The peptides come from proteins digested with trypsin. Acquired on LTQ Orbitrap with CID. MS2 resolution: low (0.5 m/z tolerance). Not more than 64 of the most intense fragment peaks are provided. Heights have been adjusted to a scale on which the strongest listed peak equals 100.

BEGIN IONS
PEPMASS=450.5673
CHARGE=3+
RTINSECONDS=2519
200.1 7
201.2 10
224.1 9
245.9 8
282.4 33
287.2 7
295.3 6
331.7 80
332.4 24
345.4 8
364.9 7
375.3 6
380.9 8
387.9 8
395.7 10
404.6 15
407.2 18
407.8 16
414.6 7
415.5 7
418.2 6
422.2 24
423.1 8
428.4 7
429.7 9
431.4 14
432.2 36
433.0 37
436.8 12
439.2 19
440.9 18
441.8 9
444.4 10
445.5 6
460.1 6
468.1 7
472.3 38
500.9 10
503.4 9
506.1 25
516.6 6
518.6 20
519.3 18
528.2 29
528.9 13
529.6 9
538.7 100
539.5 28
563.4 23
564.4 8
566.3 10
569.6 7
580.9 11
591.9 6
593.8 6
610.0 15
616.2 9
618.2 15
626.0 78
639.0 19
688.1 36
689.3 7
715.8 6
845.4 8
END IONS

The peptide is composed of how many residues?
11 amino acid residues.

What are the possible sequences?
* VC[Propionamide]ADLDVPYKR - 0.99

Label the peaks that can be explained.
  538.7 y9²⁺
  331.7 y5²⁺
  626.0 y10²⁺
  688.1 b6
  282.4 y4²⁺
  563.4 y4
  503.4 y8²⁺
  564.4 y4 13C
  689.3 b6 13C
  287.2 b5²⁺
  460.1 b4

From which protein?
FAD/NAD(P)-binding oxidoreductase (CPZ25_007855, A0A4P9C7A4), residues 74 to 84.

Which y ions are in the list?
y4, y5, y8, y9 and y10.

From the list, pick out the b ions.
b4, b5 and b6.

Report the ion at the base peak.
The annotation at m/z 538.7 is y9²⁺, which stands for the last 9 residues (ADLDVPYKR), charge 2+.